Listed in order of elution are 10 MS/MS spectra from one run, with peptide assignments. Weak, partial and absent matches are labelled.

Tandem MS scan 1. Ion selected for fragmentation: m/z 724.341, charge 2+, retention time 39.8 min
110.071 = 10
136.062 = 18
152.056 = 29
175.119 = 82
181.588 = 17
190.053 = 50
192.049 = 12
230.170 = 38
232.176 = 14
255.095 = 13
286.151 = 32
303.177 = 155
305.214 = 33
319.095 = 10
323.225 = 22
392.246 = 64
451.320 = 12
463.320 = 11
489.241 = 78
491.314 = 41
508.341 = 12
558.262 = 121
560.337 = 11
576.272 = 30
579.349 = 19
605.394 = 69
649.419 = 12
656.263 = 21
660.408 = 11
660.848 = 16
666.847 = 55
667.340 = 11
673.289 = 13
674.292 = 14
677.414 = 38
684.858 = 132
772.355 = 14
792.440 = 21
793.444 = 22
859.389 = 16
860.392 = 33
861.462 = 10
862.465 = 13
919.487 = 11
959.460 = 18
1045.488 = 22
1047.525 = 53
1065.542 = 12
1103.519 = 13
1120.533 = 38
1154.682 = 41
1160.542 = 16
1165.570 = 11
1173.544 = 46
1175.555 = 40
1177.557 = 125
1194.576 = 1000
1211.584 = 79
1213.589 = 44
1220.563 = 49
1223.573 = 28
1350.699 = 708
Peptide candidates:
  [+304.2071]-SVSVDS[+79.9663]GEQR: 0.99
Mods: a TMTpro tag on the N-terminus and phosphorylation on S6; From protein: B-cell CLL/lymphoma 9-like protein (Bcl9l, Q67FY2)
Annotation:
| m/z | ion |
|---|---|
| 175.119 | y1 +R |
| 303.177 | y2 +Q |
| 489.241 | y4 +GE |
| 392.246 | b1 +[+304.2071]-S |
| 491.314 | b2 +V |
| 677.414 | b4 +SV |
| 792.440 | b5 +D |
| 286.151 | y2-NH3 |
| 558.262 | y5-H3PO4 |
| 673.289 | y6-H3PO4 |
| 772.355 | y7-H3PO4 |
| 859.389 | y8-H3PO4 |
| 560.337 | b3-H2O |
| 861.462 | b6-H3PO4 |
| 1047.525 | b8-H3PO4 |
| 463.320 | a2 |
| 649.419 | a4 |
| 305.214 | tag ion |

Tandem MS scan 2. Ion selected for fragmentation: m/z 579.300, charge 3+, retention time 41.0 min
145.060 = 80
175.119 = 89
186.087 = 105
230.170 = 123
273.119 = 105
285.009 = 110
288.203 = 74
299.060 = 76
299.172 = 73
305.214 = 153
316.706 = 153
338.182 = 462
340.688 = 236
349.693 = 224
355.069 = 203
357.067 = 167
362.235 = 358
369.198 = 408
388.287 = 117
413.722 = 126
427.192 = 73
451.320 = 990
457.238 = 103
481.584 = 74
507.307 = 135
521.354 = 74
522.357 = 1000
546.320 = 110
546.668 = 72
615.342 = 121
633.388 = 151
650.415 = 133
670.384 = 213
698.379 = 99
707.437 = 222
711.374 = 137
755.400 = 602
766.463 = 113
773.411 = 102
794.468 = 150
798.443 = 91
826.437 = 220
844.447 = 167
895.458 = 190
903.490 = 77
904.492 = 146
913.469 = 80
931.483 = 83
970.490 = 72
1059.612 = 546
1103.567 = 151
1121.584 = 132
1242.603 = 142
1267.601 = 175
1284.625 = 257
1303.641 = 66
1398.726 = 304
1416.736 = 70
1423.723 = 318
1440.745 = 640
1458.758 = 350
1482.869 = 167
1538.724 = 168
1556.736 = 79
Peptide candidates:
  [+304.2071]-GPSS[+79.9663]TGASGQAK[+304.2071]: 0.70
  [+304.2071]-GPSST[+79.9663]GASGQAK[+304.2071]: 0.25
From protein: SAFB-like transcription modulator (Sltm, Q8CH25)
Annotation (first sequence):
| m/z | ion |
|---|---|
| 451.320 | y1 +K[+304.2071] |
| 522.357 | y2 +A |
| 650.415 | y3 +Q |
| 707.437 | y4 +G |
| 794.468 | y5 +S |
| 362.235 | b1 +[+304.2071]-G |
| 546.320 | b3 +PS |
| 633.388 | y3-NH3 |
| 615.342 | b4-H3PO4 |
| 773.411 | b6-H3PO4 |
| 844.447 | b7-H3PO4 |
| 931.483 | b8-H3PO4 |
| 273.119 | int SGQ |
| 305.214 | tag ion |

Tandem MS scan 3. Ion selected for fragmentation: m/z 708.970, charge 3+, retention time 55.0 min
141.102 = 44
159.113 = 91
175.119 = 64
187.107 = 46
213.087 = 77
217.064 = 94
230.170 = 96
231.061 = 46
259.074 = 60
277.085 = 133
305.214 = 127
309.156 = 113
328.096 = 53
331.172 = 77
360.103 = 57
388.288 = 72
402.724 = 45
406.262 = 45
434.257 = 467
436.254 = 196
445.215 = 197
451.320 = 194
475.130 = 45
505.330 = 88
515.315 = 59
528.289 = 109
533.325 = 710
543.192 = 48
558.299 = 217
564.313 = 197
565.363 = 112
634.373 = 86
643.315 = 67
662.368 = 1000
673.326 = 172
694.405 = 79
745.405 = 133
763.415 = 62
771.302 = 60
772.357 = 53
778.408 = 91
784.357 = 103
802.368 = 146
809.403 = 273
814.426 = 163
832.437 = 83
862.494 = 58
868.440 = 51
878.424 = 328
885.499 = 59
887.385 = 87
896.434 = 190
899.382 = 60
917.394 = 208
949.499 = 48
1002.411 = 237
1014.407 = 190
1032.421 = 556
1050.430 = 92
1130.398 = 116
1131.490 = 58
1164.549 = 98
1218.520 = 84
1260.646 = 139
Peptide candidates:
  [+304.2071]-EVEM[+15.9949]SVDDEDINSS[+79.9663]R: 0.65
  [+304.2071]-EVEM[+15.9949]SVDDEDINS[+79.9663]SR: 0.35
From protein: Anillin (Anln, Q8K298)
Annotation (first sequence):
| m/z | ion |
|---|---|
| 175.119 | y1 +R |
| 543.192 | y4 +NSS[+79.9663] |
| 771.302 | y6 +DI |
| 1130.398 | y9 +DDE |
| 434.257 | b1 +[+304.2071]-E |
| 533.325 | b2 +V |
| 662.368 | b3 +E |
| 809.403 | b4 +M[+15.9949] |
| 896.434 | b5 +S |
| 331.172 | y3-H3PO4 |
| 445.215 | y4-H3PO4 |
| 558.299 | y5-H3PO4 |
| 673.326 | y6-H3PO4 |
| 802.368 | y7-H3PO4 |
| 917.394 | y8-H3PO4 |
| 1032.421 | y9-H3PO4 |
| 1131.490 | y10-H3PO4 |
| 1218.520 | y11-H3PO4 |
| 515.315 | b2-H2O |
| 745.405 | b4-CH4SO |
| 832.437 | b5-CH4SO |
| 878.424 | b5-H2O |
| 406.262 | a1 |
| 505.330 | a2 |
| 634.373 | a3 |
| 868.440 | a5 |
| 159.113 | int SV-CO |
| 187.107 | int SV |
| 231.061 | int DD |
| 259.074 | int EM[+15.9949]-H2O |
| 277.085 | int EM[+15.9949] |
| 360.103 | int DDE |
| 475.130 | int DDED |
| 305.214 | tag ion |

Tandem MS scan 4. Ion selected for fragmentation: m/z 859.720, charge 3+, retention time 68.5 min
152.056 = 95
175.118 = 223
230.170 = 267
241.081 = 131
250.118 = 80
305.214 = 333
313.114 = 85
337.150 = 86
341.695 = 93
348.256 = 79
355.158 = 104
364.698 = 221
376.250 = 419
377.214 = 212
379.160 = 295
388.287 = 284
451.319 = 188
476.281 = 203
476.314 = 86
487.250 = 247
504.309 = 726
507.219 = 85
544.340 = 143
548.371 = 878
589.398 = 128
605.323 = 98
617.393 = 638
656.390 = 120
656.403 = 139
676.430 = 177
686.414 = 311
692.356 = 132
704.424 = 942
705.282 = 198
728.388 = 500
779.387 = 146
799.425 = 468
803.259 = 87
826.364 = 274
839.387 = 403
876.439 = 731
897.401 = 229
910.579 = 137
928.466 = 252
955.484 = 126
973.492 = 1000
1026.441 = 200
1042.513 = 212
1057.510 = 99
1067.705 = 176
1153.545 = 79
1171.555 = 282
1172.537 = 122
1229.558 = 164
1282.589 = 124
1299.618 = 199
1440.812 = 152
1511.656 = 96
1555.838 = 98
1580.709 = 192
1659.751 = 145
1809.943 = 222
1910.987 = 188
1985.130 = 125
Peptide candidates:
  [+304.2071]-AQLSPPS[+79.9663]DQES[+79.9663]PPSSETSIR: 0.95
  [+304.2071]-AQLS[+79.9663]PPSDQES[+79.9663]PPSSETSIR: 0.05
Mods: a TMTpro tag on the N-terminus, phosphorylation on S7 and phosphorylation on S11; From protein: Chloride channel protein 2 (Clcn2, Q9R0A1)
Annotation (first sequence):
| m/z | ion |
|---|---|
| 175.118 | y1 +R |
| 476.281 | y4 +TSI |
| 605.323 | y5 +E |
| 692.356 | y6 +S |
| 779.387 | y7 +S |
| 876.439 | y8 +P |
| 973.492 | y9 +P |
| 487.250 | y9++ |
| 376.250 | b1 +[+304.2071]-A |
| 504.309 | b2 +Q |
| 617.393 | b3 +L |
| 704.424 | b4 +S |
| 955.484 | y9-H2O |
| 1042.513 | y10-H3PO4 |
| 1171.555 | y11-H3PO4 |
| 1299.618 | y12-H3PO4 |
| 686.414 | b4-H2O |
| 348.256 | a1 |
| 476.314 | a2 |
| 589.398 | a3 |
| 676.430 | a4 |
| 305.214 | tag ion |

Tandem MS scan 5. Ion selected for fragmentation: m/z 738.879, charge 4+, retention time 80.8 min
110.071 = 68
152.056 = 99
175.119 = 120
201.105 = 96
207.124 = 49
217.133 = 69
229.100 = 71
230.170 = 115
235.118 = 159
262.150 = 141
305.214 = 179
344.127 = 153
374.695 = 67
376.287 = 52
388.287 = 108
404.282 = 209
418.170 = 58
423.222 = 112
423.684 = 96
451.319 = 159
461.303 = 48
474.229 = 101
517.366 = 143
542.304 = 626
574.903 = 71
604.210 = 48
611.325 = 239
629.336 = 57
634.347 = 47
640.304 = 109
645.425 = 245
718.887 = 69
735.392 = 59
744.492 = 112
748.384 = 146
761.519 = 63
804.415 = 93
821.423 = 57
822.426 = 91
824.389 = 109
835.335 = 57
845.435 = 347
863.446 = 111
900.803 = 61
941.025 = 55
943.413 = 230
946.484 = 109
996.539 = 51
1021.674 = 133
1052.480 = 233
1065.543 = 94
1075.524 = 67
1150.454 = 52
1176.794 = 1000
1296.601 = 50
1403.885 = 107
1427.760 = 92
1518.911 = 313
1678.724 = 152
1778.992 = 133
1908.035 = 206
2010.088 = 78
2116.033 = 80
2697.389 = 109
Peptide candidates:
  [+304.2071]-VLQVK[+304.2071]PMDMEETPHS[+79.9663]PQAAR: 0.99
Mods: a TMTpro tag on the N-terminus, a TMTpro tag on K5 and phosphorylation on S15; From protein: RNA-binding protein 33 (Rbm33, Q9CXK9)
Annotation:
| m/z | ion |
|---|---|
| 175.119 | y1 +R |
| 542.304 | y5 |
| 423.684 | y7++ +HS[+79.9663] |
| 943.413 | y8 +P |
| 404.282 | b1 +[+304.2071]-V |
| 517.366 | b2 +L |
| 645.425 | b3 +Q |
| 744.492 | b4 +V |
| 1176.794 | b5 +K[+304.2071] |
| 2010.088 | b12 |
| 611.325 | y6-H3PO4 |
| 748.384 | y7-H3PO4 |
| 374.695 | y7-H3PO4++ |
| 845.435 | y8-H3PO4 |
| 423.222 | y8-H3PO4++ |
| 946.484 | y9-H3PO4 |
| 1075.524 | y10-H3PO4 |
| 1678.724 | y15-H3PO4 |
| 996.539 | b12-H2O++ |
| 376.287 | a1 |
| 201.105 | int PM-CO |
| 207.124 | int PH-CO |
| 229.100 | int PM |
| 235.118 | int PH |
| 344.127 | int PMD |
| 604.210 | int PMDME |
| 110.071 | Imm-H |
| 305.214 | tag ion |

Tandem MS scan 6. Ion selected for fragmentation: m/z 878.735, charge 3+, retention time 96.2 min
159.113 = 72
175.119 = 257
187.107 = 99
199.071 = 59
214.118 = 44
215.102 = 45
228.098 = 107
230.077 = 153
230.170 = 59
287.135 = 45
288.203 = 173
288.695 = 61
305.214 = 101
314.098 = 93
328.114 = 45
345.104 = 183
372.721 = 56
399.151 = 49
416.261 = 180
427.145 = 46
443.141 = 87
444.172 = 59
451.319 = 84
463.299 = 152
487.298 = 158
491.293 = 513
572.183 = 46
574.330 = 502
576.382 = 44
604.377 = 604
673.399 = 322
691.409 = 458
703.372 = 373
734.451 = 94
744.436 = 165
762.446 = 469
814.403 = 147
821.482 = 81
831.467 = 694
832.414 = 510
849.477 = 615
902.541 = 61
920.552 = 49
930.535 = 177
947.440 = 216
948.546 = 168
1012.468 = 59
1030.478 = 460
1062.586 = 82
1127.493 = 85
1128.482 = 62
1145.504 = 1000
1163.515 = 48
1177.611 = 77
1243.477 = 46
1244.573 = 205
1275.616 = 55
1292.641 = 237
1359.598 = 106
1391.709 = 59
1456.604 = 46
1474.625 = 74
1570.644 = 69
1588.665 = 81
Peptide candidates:
  [+304.2071]-WLSASVNDDVDT[+79.9663]DEESAQLR: 0.99
Mods: a TMTpro tag on the N-terminus and phosphorylation on T12; From protein: DNA helicase B (Helb, Q6NVF4)
Annotation:
| m/z | ion |
|---|---|
| 175.119 | y1 +R |
| 288.203 | y2 +L |
| 416.261 | y3 +Q |
| 487.298 | y4 +A |
| 574.330 | y5 +S |
| 703.372 | y6 +E |
| 832.414 | y7 +E |
| 947.440 | y8 +D |
| 1243.477 | y10 +DT[+79.9663] |
| 491.293 | b1 +[+304.2071]-W |
| 604.377 | b2 +L |
| 691.409 | b3 +S |
| 762.446 | b4 +A |
| 849.477 | b5 +S |
| 948.546 | b6 +V |
| 1062.586 | b7 +N |
| 1177.611 | b8 +D |
| 1292.641 | b9 +D |
| 1391.709 | b10 +V |
| 814.403 | y7-H2O |
| 1030.478 | y9-H3PO4 |
| 1145.504 | y10-H3PO4 |
| 1244.573 | y11-H3PO4 |
| 1359.598 | y12-H3PO4 |
| 1474.625 | y13-H3PO4 |
| 1588.665 | y14-H3PO4 |
| 673.399 | b3-H2O |
| 744.436 | b4-H2O |
| 831.467 | b5-H2O |
| 930.535 | b6-H2O |
| 1275.616 | b9-NH3 |
| 463.299 | a1 |
| 576.382 | a2 |
| 734.451 | a4 |
| 821.482 | a5 |
| 920.552 | a6 |
| 159.113 | int SV-CO |
| 187.107 | int SV |
| 214.118 | int VN |
| 215.102 | int DV |
| 230.077 | int ND |
| 287.135 | int SAQ |
| 345.104 | int NDD |
| 444.172 | int VNDD |
| 305.214 | tag ion |

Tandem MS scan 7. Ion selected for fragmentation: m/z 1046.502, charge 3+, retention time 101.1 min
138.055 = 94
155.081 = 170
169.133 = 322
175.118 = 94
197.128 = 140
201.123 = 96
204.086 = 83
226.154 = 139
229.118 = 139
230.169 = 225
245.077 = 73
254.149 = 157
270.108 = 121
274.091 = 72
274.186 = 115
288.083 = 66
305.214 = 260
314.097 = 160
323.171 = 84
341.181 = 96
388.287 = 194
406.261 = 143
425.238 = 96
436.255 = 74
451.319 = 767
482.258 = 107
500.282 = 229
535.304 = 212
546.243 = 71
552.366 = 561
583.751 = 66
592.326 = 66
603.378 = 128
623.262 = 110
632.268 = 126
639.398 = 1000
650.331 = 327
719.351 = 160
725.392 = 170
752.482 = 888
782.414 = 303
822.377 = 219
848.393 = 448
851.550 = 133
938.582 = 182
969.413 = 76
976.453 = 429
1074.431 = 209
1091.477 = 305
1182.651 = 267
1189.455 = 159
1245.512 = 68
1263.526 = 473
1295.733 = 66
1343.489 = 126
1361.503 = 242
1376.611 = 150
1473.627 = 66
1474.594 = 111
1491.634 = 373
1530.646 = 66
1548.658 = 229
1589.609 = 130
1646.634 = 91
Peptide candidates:
  [+304.2071]-TEDS[+79.9663]EQDGDLDGPVIDESVLSTK[+304.2071]: 0.99
Mods: a TMTpro tag on the N-terminus, phosphorylation on S4 and a TMTpro tag on K23; From protein: Terminal uridylyltransferase 7 (Tut7, Q5BLK4)
Annotation:
| m/z | ion |
|---|---|
| 451.319 | y1 +K[+304.2071] |
| 552.366 | y2 +T |
| 639.398 | y3 +S |
| 752.482 | y4 +L |
| 851.550 | y5 +V |
| 938.582 | y6 +S |
| 1182.651 | y8 +DE |
| 1295.733 | y9 +I |
| 406.261 | b1 +[+304.2071]-T |
| 535.304 | b2 +E |
| 650.331 | b3 +D |
| 1074.431 | b6 +S[+79.9663]EQ |
| 1189.455 | b7 +D |
| 1361.503 | b9 +GD |
| 1474.594 | b10 +L |
| 1589.609 | b11 +D |
| 1646.634 | b12 +G |
| 719.351 | b4-H3PO4 |
| 848.393 | b5-H3PO4 |
| 976.453 | b6-H3PO4 |
| 1091.477 | b7-H3PO4 |
| 1263.526 | b9-H3PO4 |
| 1343.489 | b9-H2O |
| 1376.611 | b10-H3PO4 |
| 1491.634 | b11-H3PO4 |
| 1548.658 | b12-H3PO4 |
| 155.081 | int GP |
| 169.133 | int PV-CO |
| 197.128 | int PV |
| 201.123 | int LS |
| 229.118 | int DL |
| 245.077 | int ED |
| 254.149 | int GPV |
| 270.108 | int DGP |
| 288.083 | int DGD |
| 425.238 | int PVID |
| 305.214 | tag ion |

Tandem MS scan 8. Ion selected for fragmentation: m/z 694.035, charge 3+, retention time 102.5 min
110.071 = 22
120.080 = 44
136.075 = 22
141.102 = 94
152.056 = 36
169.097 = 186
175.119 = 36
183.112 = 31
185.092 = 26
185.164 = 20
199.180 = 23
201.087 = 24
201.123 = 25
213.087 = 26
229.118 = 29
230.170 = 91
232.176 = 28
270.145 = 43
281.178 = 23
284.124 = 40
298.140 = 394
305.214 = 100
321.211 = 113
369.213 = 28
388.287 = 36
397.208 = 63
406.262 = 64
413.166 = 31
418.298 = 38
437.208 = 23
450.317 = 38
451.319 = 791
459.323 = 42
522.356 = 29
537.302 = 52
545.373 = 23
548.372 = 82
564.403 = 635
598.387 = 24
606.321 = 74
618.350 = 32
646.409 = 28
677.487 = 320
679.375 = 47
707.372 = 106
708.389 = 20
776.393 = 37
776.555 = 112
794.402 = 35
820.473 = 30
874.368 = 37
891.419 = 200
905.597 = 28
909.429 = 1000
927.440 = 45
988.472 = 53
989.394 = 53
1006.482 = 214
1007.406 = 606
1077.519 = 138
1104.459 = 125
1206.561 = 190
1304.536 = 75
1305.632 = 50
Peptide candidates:
  [+304.2071]-TMS[+79.9663]TSDPAEVLIK[+304.2071]: 0.80
  [+304.2071]-TMST[+79.9663]SDPAEVLIK[+304.2071]: 0.10
  [+304.2071]-TMSTS[+79.9663]DPAEVLIK[+304.2071]: 0.05
From protein: Protein LYRIC (Mtdh, Q80WJ7)
Annotation (first sequence):
| m/z | ion |
|---|---|
| 451.319 | y1 +K[+304.2071] |
| 564.403 | y2 +I |
| 677.487 | y3 +L |
| 776.555 | y4 +V |
| 905.597 | y5 +E |
| 406.262 | b1 +[+304.2071]-T |
| 537.302 | b2 +M |
| 1007.406 | b6 |
| 1104.459 | b7 +P |
| 1304.536 | b9 +AE |
| 606.321 | b3-H3PO4 |
| 707.372 | b4-H3PO4 |
| 794.402 | b5-H3PO4 |
| 874.368 | b5-H2O |
| 909.429 | b6-H3PO4 |
| 989.394 | b6-H2O |
| 1006.482 | b7-H3PO4 |
| 1077.519 | b8-H3PO4 |
| 1206.561 | b9-H3PO4 |
| 1305.632 | b10-H3PO4 |
| 141.102 | int PA-CO |
| 169.097 | int PA |
| 185.092 | int DP-CO |
| 201.087 | int AE |
| 201.123 | int EV-CO |
| 213.087 | int DP |
| 229.118 | int EV |
| 284.124 | int DPA |
| 298.140 | int PAE |
| 397.208 | int PAEV |
| 413.166 | int DPAE |
| 305.214 | tag ion |

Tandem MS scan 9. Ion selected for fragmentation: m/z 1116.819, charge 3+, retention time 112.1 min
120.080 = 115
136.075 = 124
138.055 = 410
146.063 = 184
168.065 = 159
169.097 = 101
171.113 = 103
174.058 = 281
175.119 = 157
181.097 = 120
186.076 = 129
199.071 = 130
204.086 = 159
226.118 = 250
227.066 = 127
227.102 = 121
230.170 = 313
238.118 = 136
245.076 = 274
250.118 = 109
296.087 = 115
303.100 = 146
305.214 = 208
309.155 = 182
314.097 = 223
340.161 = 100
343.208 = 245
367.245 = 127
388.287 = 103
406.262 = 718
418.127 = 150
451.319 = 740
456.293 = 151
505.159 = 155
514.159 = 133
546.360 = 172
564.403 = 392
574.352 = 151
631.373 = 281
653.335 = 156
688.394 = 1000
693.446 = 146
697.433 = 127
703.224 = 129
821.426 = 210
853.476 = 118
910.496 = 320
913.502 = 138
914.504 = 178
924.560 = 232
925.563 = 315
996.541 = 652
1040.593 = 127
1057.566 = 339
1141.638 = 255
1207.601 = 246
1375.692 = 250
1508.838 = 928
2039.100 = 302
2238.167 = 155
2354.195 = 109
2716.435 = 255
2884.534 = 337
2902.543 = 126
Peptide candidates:
  [+42.0106]-MEDSM[+15.9949]DMNMS[+79.9663]PLRPQNYLFGC[+57.0215]ELK[+304.2071]: 0.85
Mods: acetylation on the N-terminus, oxidation on M5, phosphorylation on S10, carbamidomethylation on C21 and a TMTpro tag on K24; From protein: Nucleophosmin (Npm1, Q5BL09)
Annotation:
| m/z | ion |
|---|---|
| 451.319 | y1 +K[+304.2071] |
| 564.403 | y2 +L |
| 693.446 | y3 +E |
| 853.476 | y4 +C[+57.0215] |
| 910.496 | y5 +G |
| 1057.566 | y6 +F |
| 2039.100 | y14 |
| 174.058 | b1 +[+42.0106]-M |
| 303.100 | b2 +E |
| 418.127 | b3 +D |
| 505.159 | b4 +S |
| 703.224 | b6-CH4SO |
| 146.063 | a1 |
| 340.161 | int PQN |
| 367.245 | int PLR |
| 120.080 | Imm-F |
| 136.075 | Imm-Y |
| 305.214 | tag ion |

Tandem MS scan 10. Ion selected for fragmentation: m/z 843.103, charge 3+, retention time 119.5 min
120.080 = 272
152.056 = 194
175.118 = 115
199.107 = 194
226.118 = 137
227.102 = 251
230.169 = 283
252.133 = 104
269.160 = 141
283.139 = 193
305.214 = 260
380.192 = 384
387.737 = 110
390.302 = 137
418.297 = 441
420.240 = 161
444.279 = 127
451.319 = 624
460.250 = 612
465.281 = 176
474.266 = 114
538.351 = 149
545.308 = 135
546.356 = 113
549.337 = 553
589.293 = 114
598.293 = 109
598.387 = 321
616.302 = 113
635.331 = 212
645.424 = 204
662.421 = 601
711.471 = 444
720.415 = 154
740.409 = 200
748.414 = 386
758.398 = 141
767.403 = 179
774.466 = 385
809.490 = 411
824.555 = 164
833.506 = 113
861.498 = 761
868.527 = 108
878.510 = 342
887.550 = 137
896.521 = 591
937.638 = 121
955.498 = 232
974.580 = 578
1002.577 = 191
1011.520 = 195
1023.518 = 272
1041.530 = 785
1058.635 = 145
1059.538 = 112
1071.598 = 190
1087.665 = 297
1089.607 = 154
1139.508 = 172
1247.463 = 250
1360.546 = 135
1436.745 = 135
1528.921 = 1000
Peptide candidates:
  [+304.2071]-LMLFSPPGQLPQSLSS[+79.9663]PSTR: 0.75
  [+304.2071]-LMLFSPPGQLPQSLS[+79.9663]SPSTR: 0.20
From protein: Hamartin (Tsc1, Q9EP53)
Annotation (first sequence):
| m/z | ion |
|---|---|
| 175.118 | y1 +R |
| 460.250 | y4 +PST |
| 1139.508 | y10 |
| 418.297 | b1 +[+304.2071]-L |
| 549.337 | b2 +M |
| 662.421 | b3 +L |
| 809.490 | b4 +F |
| 896.521 | b5 +S |
| 616.302 | y6-H3PO4 |
| 1041.530 | y10-H3PO4 |
| 1436.745 | y14-H3PO4 |
| 767.403 | y15-H3PO4++ |
| 878.510 | b5-H2O |
| 390.302 | a1 |
| 868.527 | a5 |
| 252.133 | int PPG |
| 283.139 | int PGQ |
| 380.192 | int PPGQ |
| 120.080 | Imm-F |
| 305.214 | tag ion |

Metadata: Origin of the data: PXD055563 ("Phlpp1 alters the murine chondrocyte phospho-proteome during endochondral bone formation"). This one is from Mus musculus. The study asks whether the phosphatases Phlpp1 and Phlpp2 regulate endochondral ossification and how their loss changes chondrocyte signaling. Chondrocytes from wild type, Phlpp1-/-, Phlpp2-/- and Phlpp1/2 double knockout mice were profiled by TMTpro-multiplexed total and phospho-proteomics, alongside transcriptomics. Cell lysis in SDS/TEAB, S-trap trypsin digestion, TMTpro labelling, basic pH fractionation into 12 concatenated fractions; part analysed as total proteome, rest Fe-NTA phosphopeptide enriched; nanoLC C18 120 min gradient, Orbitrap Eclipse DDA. Experimental condition: material: chondrocytes; extract: phosphopeptide enriched (Fe-NTA); fraction: 08. Proteins were subjected to digestion with trypsin.